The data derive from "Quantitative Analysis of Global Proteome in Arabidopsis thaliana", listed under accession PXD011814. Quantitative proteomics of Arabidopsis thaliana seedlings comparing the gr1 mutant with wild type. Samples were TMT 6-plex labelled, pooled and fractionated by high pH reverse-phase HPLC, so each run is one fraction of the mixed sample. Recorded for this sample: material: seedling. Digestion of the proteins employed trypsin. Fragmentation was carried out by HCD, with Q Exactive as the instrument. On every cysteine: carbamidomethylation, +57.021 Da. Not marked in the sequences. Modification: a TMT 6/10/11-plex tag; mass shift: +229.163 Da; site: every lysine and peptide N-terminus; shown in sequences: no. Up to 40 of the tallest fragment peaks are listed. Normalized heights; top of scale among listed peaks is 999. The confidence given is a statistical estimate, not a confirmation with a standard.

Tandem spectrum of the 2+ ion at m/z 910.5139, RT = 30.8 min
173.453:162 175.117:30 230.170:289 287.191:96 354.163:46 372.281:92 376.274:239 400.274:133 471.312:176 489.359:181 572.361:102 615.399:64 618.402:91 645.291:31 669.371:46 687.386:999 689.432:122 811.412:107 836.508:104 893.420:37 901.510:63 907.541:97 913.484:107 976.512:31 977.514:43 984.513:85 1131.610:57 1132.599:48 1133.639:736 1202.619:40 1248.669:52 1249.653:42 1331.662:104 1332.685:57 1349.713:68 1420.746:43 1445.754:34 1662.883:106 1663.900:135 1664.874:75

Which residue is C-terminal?
Lysine, written K.

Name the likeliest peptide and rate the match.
{"GLATDPEAFAELK": "99%"}

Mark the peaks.
687.386: b5; 1133.639: y8; 230.170: tag ion; 376.274: y1; 489.359: y2; 471.312: b3; 400.274: b2; 689.432: y4; 913.484: b7; 1331.662: b11; 836.508: y5; 572.361: b4; 907.541: y6; 287.191: b1; 372.281: a2; 618.402: y3; 984.513: b8; 1349.713: y10; 901.510: prec-H2O^2; 1332.685: y10-NH3; 1248.669: y9; 669.371: b5-H2O; 1420.746: y11; 1202.619: b10; 645.291: internal PEAFAE

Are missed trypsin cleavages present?
No missed sites.

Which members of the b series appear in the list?
b1, b2, b3, b4, b5, b7, b8, b10 and b11.